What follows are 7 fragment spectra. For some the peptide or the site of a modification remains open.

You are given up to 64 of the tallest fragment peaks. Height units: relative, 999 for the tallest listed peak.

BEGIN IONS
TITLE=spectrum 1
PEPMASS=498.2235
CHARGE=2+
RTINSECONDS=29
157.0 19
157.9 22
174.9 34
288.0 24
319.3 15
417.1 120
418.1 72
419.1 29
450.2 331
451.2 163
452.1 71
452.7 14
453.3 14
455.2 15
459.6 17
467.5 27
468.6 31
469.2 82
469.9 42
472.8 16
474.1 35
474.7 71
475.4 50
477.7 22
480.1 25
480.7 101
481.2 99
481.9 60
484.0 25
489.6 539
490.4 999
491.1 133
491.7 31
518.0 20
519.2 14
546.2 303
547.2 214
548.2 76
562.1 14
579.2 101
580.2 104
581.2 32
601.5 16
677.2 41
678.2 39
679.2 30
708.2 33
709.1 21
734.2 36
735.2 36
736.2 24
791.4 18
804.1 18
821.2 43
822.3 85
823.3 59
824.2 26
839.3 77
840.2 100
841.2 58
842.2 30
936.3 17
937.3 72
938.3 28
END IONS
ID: RMEEMGSR (99%)
Calculated monoisotopic mass: 994.4324 Da
Share of listed intensity explained: 33%
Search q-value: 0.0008
Species: Homo sapiens
Observed mass: 994.432 Da
Specificity: one end was not made by the enzyme
Stretches of unproven order: S7-R8
Marked peaks: 157.9 (y1-NH3) | 288.0 (b2) | 417.1 (b3) | 450.2 (y4) | 489.6 (prec-H2O++) | 546.2 (b4) | 579.2 (y5) | 677.2 (b5) | 708.2 (y6) | 734.2 (b6) | 822.3 (y7-NH3) | 839.3 (y7)

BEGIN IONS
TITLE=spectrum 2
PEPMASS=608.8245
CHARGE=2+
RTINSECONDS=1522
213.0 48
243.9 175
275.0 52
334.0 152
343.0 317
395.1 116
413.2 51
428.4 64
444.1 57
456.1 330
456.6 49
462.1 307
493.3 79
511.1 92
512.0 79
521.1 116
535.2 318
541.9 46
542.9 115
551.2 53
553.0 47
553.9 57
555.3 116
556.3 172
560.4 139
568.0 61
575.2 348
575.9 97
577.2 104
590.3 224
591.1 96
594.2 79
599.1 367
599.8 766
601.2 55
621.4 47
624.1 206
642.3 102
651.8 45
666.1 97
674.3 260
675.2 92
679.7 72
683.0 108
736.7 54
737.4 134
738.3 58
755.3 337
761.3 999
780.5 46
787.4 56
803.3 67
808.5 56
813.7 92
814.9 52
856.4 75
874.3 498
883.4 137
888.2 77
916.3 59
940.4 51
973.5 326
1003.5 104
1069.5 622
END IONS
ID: DQVLSVLKGEE (99%)
Calculated monoisotopic mass: 1215.6347 Da
Share of listed intensity explained: 64%
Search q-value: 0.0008
Species: Homo sapiens
Observed mass: 1215.634 Da
Specificity: one end was not made by the enzyme
Stretches of unproven order: none
Marked peaks: 243.9 (b2) | 334.0 (y3) | 343.0 (b3) | 444.1 (y4-H2O) | 456.1 (b4) | 462.1 (y4) | 535.2 (b10++) | 551.2 (y10++) | 575.2 (y5) | 599.8 (prec-H2O++) | 624.1 (b6-H2O) | 642.3 (b6) | 674.3 (y6) | 675.2 (y6 13C) | 755.3 (b7) | 761.3 (y7) | 856.4 (y8-H2O) | 874.3 (y8) | 883.4 (b8) | 940.4 (b9) | 973.5 (y9) | 1069.5 (b10)

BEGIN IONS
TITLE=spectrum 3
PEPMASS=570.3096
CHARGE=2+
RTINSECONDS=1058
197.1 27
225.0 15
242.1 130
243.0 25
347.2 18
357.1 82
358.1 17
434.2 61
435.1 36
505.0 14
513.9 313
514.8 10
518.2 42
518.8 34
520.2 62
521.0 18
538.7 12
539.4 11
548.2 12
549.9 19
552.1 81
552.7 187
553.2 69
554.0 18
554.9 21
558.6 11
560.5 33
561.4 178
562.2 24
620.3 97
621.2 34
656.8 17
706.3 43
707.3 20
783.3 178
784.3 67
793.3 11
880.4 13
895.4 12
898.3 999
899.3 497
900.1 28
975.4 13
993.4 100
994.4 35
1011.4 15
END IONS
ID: LKDYWSTVK (99%)
Calculated monoisotopic mass: 1138.6023 Da
Share of listed intensity explained: 79%
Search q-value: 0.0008
Species: Homo sapiens
Observed mass: 1138.605 Da
Specificity: one end was not made by the enzyme
Stretches of unproven order: T7-V8
Marked peaks: 242.1 (b2) | 347.2 (y3) | 357.1 (b3) | 358.1 (b3 13C) | 434.2 (y4) | 513.9 (y8++) | 520.2 (b4) | 521.0 (b4 13C) | 561.4 (prec-H2O++) | 620.3 (y5) | 621.2 (y5 13C) | 706.3 (b5) | 707.3 (b5 13C) | 783.3 (y6) | 784.3 (y6 13C) | 898.3 (y7) | 899.3 (y7 13C) | 975.4 (b8-H2O) | 993.4 (b8) | 994.4 (b8 13C)

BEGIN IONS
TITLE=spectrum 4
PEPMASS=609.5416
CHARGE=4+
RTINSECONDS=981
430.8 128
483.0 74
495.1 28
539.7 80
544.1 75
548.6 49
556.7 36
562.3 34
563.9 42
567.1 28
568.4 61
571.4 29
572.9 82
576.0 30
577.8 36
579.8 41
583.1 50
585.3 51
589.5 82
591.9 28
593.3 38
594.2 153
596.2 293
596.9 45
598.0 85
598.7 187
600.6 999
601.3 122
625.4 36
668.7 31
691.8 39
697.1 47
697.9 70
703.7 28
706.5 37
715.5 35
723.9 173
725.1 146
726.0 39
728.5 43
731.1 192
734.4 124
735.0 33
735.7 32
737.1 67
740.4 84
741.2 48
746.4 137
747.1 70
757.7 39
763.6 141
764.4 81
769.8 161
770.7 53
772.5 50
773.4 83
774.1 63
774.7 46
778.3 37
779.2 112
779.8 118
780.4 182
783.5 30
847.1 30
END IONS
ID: not identified
Observed mass: 2434.137 Da

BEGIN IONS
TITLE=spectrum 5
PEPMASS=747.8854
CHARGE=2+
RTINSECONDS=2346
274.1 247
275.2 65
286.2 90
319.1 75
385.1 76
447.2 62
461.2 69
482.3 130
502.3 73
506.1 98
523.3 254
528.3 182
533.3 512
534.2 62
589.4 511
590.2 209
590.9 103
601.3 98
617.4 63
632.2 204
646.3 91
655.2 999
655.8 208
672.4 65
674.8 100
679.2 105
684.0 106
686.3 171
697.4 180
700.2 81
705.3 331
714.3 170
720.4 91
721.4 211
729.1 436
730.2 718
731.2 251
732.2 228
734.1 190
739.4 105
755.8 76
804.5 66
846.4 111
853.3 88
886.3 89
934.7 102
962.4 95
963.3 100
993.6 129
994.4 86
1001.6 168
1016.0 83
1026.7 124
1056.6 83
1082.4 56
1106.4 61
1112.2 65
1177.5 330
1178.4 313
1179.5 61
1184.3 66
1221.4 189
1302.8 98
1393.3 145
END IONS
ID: VSMPSFSILGSDVR (99%)
Calculated monoisotopic mass: 1493.7548 Da
Share of listed intensity explained: 32%
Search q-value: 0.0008
Species: Homo sapiens
Observed mass: 1493.756 Da
Specificity: one end was not made by the enzyme
Stretches of unproven order: V1-S2, P4-S5, S7-I8, G10-S11, V13-R14
Marked peaks: 274.1 (y2) | 502.3 (b5) | 533.3 (y5) | 534.2 (y5 13C) | 589.4 (y11++) | 646.3 (y6) | 655.2 (y12++) | 846.4 (y8) | 962.4 (b9) | 993.6 (y9) | 1106.4 (b11) | 1177.5 (y11) | 1221.4 (b12)

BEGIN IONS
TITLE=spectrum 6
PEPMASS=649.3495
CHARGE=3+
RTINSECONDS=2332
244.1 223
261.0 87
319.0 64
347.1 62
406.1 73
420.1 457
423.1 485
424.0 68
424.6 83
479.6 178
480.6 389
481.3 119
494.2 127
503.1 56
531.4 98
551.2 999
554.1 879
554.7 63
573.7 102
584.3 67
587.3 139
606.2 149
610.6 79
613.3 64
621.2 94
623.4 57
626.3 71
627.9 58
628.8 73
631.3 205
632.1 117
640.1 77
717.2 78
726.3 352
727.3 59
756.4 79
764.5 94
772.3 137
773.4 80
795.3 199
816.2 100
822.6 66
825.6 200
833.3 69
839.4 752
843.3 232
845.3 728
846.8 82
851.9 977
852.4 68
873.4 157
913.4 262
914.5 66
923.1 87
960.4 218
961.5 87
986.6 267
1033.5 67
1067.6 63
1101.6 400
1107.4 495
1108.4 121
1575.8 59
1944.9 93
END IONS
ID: AKIEGNLIFDPNNYLPK (99%)
Calculated monoisotopic mass: 1945.0309 Da
Share of listed intensity explained: 69%
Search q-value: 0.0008
Species: Homo sapiens
Observed mass: 1945.027 Da
Specificity: one end was not made by the enzyme
Stretches of unproven order: A1-N6, P11-N13, P16-K17
Marked peaks: 244.1 (y2) | 261.0 (y4++) | 420.1 (b8++) | 423.1 (y7++) | 480.6 (y8++) | 494.2 (b9++) | 551.2 (b10++) | 554.1 (y9++) | 610.6 (y10++) | 613.3 (b6) | 726.3 (b7) | 727.3 (b7 13C) | 795.3 (b14++) | 839.4 (b8) | 843.3 (b15-NH3++ or b15-H2O++) | 845.3 (y7) | 851.9 (b15++) | 960.4 (y8) | 961.5 (y8 13C) | 986.6 (b9) | 1101.6 (b10) | 1107.4 (y9) | 1108.4 (y9 13C)

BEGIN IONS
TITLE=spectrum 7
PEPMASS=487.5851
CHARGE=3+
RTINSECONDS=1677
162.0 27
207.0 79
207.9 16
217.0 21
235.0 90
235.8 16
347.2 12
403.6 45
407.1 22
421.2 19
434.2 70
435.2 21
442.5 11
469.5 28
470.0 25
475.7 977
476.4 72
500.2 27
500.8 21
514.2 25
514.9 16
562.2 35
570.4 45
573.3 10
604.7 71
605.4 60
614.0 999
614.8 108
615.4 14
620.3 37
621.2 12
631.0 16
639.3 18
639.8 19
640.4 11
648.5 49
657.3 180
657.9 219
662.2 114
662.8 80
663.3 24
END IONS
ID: FSSLKDYWSTVK (99%)
Calculated monoisotopic mass: 1459.7347 Da
Share of listed intensity explained: 41%
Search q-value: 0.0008
Species: Homo sapiens
Observed mass: 1459.733 Da
Specificity: one end was not made by the enzyme
Stretches of unproven order: L4-Y7, S9-K12
Marked peaks: 207.0 (a2) | 217.0 (b2-H2O) | 235.0 (b2) | 434.2 (y4) | 570.4 (y9++) | 614.0 (y10++) | 620.3 (y5) | 621.2 (y5 13C) | 657.3 (y11++)

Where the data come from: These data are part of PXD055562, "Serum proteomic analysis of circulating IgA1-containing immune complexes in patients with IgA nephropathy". Sampled organism(s): Homo sapiens. The proteins were cleaved with trypsin. MS/MS acquired on LTQ Orbitrap Velos. Fragments were measured at unit resolution, so match them within 0.5 m/z.